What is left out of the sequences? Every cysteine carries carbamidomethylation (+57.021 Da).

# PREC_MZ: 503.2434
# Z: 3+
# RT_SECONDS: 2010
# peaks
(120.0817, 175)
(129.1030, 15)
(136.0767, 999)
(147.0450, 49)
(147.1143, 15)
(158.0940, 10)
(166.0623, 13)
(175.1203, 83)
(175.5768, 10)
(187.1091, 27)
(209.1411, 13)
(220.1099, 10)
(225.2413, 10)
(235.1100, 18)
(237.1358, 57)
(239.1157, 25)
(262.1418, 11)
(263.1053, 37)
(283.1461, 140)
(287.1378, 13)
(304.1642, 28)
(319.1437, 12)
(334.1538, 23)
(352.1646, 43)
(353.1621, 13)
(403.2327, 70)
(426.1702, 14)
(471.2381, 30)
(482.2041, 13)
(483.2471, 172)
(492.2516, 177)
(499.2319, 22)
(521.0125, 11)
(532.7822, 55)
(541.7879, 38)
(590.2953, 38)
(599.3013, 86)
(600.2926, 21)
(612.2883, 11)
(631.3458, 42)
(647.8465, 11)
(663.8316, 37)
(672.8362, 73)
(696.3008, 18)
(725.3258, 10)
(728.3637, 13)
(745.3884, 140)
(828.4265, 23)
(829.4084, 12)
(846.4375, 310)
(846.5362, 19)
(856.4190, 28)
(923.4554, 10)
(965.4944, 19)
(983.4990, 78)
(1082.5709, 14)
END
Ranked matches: {"YFDVHTNEVVER": "99%"}
Modifications: none
Precursor mass error: -1.3 ppm
Share of listed intensity explained: 89%
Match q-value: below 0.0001
From protein: Protein YIPF (LOC113502936, A0A7E5WJK7)
Organism: Trichoplusia ni
Ions assigned:
F immonium	120.0817
Y immonium	136.0767
y1-NH3	158.0940
y1	175.1203
int. VH-CO	209.1411
int. FD-CO	235.1100
int. VH	237.1358
int. HT	239.1157
int. FD	263.1053
a2	283.1461
y2-NH3	287.1378
y2	304.1642
int. DVH	352.1646
int. HTN	353.1621
y3	403.2327
b3	426.1702
int. HTNE	482.2041
y8-H2O^2+	483.2471
y8^2+	492.2516
int. FDVH	499.2319
y9-H2O^2+	532.7822
y9^2+	541.7879
y10-H2O^2+	590.2953
y10^2+	599.3013
y5	631.3458
y11-H2O^2+	663.8316
y11^2+	672.8362
y6-NH3	728.3637
y6	745.3884
y7-H2O	828.4265
y7-NH3	829.4084
y7	846.4375
y8-H2O	965.4944
y8	983.4990
y9	1082.5709

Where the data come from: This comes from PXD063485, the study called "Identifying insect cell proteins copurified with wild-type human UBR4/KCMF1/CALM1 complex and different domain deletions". Sample species: Trichoplusia ni. Conditions of this sample: strain: High Five cells; material: purified recombinant human UBR4/KCMF1/CALM1 complex with copurified insect proteins; extract: HisTrap affinity and size-exclusion purification. The peptides result from digestion with trypsin. Recorded with HCD fragmentation (instrument: Orbitrap Exploris 480).